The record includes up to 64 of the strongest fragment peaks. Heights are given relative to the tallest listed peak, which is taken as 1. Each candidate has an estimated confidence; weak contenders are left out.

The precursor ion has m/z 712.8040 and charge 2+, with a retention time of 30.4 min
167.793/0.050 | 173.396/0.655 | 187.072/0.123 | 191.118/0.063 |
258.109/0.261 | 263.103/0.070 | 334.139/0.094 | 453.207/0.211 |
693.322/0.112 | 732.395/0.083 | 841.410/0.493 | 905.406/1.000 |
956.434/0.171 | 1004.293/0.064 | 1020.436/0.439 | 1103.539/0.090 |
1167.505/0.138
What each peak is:
693.32 → y5
905.41 → y7 +PD
453.21 → y7(2+)
1020.44 → y8 +D
1167.51 → y9 +F
187.07 → b2 +AD
258.11 → b3 +A
841.41 → y7-CH4SO
956.43 → y8-CH4SO
263.10 → internal-FD
334.14 → internal-DAF
Top candidate: ADAFDPDEM(+15.99)IER
Confidence: good
Lower-ranked matches: n/a
Mods: oxidation on M9; Explained intensity: 76%; Bonds covered: 5 of 11; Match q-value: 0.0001; Protein's organism: Ferrimicrobium acidiphilum; Precursor neutral mass: 1423.593 Da; Residues whose order the peaks leave open: A1-D2, P6-D7, E8-R12

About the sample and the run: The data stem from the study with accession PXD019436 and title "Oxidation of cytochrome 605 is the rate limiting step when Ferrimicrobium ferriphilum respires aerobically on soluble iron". The sample analysed here came from Ferrimicrobium acidiphilum DSM 19497. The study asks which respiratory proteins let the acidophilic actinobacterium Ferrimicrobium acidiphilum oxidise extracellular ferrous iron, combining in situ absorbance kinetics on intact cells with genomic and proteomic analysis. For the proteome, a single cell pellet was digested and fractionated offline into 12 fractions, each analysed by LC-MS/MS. Protease: trypsin. Setup: Orbitrap Fusion, HCD.